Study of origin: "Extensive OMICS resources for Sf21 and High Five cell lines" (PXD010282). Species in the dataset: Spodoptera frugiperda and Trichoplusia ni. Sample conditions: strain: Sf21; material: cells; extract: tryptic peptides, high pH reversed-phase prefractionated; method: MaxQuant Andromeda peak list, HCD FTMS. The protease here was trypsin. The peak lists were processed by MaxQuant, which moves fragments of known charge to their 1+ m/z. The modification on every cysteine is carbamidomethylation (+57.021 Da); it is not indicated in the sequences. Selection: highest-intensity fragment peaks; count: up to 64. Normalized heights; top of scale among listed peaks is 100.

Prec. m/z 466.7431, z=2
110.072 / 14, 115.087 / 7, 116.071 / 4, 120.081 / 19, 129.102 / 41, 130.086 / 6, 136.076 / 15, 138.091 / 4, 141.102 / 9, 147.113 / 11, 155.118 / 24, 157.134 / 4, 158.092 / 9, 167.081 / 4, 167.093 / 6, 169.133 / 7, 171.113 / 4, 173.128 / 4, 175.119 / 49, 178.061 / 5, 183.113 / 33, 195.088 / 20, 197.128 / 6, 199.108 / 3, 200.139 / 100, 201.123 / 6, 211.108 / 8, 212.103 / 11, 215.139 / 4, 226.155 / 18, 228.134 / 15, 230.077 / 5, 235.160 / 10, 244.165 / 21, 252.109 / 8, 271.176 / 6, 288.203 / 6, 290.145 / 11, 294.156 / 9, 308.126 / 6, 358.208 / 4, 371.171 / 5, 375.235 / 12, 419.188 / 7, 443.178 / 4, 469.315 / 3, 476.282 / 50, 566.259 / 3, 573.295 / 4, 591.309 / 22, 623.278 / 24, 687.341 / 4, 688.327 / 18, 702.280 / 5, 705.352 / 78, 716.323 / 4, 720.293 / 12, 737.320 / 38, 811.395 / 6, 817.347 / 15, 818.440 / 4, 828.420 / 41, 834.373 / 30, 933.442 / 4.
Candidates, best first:
* NLNDTSLR [very high, 99%]
Modifications: none
Elemental formula: C37H65N13O15
Monoisotopic mass: 931.4723 Da
Explained intensity: 46%
Backbone bonds with an ion: 7 of 7
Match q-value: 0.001
Neutral mass: 931.472 Da
Stretches of unproven order: none
Assignments: 158.092 (y(1)-NH3), 173.128 (SL-CO internal), 175.119 (y(1)), 183.113 (SL-H2O internal), 200.139 (a(2)), 201.123 (SL internal), 211.108 (b(2)-NH3), 228.134 (b(2)), 230.077 (ND internal), 271.176 (y(2)-NH3), 288.203 (y(2)), 358.208 (y(3)-NH3), 375.235 (y(3)), 476.282 (y(4)), 573.295 (y(5)-H2O), 591.309 (y(5)), 687.341 (y(6)-H2O), 688.327 (y(6)-NH3), 705.352 (y(6)), 818.440 (y(7))